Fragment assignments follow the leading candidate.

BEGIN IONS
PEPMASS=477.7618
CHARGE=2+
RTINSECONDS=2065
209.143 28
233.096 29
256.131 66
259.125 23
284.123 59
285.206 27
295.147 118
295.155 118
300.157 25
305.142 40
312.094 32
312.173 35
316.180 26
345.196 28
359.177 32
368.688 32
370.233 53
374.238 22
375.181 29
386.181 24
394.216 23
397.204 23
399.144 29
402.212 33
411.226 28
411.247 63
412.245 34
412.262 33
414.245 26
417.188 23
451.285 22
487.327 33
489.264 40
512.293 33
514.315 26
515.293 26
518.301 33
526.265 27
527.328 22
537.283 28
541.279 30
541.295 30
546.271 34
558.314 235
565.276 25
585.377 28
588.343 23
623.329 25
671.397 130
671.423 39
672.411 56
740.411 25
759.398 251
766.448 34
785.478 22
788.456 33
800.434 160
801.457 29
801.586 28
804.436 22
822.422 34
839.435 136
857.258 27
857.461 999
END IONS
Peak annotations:
312.173,y2
411.247,y3
558.314,y4
671.397,y5
800.434,y6
857.461,y7
284.123,b3
397.204,b4
295.155,y2-17
394.216,y3-17
541.295,y4-17
526.265,b5-18
256.131,a3
300.157,int(GEL)
Top candidate: PGELFVHR, probability 99%
Molecular formula: C44H67N13O11
Theoretical neutral mass: 953.5083 Da
Mass error: +0.8 ppm
Matched intensity: 51%
Backbone bonds with an ion: 6 of 7
Protein match: Carbonic anhydrase 2 (can, P61517)
Residues: 57-64
Neutral mass: 953.509 Da
Residues the ladder does not order: H7-R8

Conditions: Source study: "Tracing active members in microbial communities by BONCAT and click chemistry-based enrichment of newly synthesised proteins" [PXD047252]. Species listed for the study: Saccharomyces cerevisiae and Escherichia coli str. K-12 substr. W3110. The sample: extract: newly synthesised protein eluate (amino acid-blocked streptavidin beads). Peptides were produced with trypsin as the protease. Analysis was carried out on Bruker Daltonics timsTOF series.